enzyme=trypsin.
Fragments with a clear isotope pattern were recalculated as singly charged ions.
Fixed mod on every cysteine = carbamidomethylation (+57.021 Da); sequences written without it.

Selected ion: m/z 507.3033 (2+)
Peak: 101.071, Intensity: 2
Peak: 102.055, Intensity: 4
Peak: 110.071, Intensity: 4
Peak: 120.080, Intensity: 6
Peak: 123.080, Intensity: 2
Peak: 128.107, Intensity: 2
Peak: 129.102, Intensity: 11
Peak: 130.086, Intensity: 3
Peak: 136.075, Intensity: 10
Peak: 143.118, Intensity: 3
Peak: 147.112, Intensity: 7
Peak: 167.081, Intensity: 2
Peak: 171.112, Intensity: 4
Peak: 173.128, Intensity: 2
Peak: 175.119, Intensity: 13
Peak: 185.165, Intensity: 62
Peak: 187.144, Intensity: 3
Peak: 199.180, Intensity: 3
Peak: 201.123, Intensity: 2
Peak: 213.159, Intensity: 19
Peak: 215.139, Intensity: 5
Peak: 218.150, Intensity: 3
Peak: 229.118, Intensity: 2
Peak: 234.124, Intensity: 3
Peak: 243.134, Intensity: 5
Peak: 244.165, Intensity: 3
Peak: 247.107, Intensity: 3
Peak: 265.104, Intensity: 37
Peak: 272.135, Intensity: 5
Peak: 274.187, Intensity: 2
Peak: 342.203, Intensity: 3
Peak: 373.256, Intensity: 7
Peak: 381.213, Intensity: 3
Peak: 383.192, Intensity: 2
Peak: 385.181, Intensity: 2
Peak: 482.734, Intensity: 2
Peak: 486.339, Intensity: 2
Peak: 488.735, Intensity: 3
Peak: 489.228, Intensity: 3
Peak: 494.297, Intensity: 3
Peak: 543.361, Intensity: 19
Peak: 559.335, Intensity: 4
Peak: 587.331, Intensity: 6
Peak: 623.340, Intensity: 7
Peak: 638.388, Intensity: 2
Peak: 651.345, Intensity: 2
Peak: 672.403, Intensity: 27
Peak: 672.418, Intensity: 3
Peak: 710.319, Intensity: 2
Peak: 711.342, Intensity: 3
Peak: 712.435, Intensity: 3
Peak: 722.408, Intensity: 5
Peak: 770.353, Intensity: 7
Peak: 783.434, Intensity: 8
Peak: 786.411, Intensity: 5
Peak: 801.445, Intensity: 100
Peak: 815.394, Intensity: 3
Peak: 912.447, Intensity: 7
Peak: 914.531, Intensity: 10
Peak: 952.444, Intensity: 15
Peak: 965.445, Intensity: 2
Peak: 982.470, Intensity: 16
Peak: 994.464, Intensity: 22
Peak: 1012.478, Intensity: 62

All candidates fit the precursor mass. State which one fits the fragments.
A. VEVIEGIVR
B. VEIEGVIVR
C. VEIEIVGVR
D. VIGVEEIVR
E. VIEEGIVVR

Option E. Series b and y, matched ions: 4 for A, 8 for B, 7 for C, 5 for D and 10 for E.

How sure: secure
Ion assignments:
102.055,imm E
143.118,internal GI-CO
171.112,internal GI
175.119,y1
185.165,a2
213.159,b2
215.139,internal IE-CO
243.134,internal IE
274.187,y2
342.203,b3
373.256,y3
486.339,y4
543.361,y5
623.340,b6-H2O
672.403,y6
722.408,b7-H2O
783.434,y7-H2O
801.445,y7
914.531,y8